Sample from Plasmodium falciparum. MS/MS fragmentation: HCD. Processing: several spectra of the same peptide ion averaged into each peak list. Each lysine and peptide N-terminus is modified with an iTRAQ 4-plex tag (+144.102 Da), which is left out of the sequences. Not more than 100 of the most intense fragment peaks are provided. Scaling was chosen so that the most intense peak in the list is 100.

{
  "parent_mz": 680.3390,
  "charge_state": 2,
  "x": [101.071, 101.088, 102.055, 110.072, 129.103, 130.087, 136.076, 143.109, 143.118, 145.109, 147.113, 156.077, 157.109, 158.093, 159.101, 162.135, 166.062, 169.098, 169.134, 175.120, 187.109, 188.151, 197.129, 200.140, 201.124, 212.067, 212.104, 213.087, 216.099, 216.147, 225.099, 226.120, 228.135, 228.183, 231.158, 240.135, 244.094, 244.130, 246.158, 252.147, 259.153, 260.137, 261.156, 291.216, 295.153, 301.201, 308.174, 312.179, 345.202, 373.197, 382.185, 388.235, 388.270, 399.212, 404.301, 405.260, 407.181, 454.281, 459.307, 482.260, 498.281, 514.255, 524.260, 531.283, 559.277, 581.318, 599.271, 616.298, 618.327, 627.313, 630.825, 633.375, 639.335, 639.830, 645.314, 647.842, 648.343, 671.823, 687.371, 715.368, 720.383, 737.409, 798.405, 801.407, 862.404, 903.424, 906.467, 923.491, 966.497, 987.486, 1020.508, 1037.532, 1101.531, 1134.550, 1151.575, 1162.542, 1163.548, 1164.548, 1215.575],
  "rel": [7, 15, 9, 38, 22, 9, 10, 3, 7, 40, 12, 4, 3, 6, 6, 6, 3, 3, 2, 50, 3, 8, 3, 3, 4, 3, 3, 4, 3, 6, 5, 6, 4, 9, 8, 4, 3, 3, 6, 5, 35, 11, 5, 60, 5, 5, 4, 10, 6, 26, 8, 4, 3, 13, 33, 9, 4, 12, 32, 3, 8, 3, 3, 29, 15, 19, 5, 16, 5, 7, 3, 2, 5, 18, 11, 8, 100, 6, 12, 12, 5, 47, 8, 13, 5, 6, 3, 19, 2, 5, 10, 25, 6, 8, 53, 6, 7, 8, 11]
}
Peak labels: 175.120: y1; 312.179: y2; 399.212: y3; 498.281: y4; 645.314: y5; 801.407: y7; 987.486: y8; 1101.531: y9; 259.153: b1; 373.197: b2; 559.277: b3; 616.298: b4; 715.368: b5; 862.404: b6; 157.109: y1-H2O; 158.093: y1-NH3; 295.153: y2-NH3; 382.185: y3-NH3; 581.318: y5-CH4SO; 737.409: y7-CH4SO; 923.491: y8-CH4SO; 1037.532: y9-CH4SO; 599.271: b4-NH3; 798.405: b6-CH4SO; 231.158: a1; 345.202: a2; 531.283: a3; 687.371: a5; 648.343: prec-CH4SO^2; 671.823: prec-NH3^2; 110.072: H immonium; 145.109: cleaved tag
Possible peptides:
1. NNWGVM(+15.99)VSHR: confident
Formula: C55[13C]3H90N19[15N]O16S
Calculated monoisotopic mass: 1358.6635 Da
Share of listed intensity explained: 52%
Protein: Enolase (ENO, Q8IJN7)
Protein positions: 376-385
Protein's organism: Plasmodium falciparum
Order not shown by the fragments: none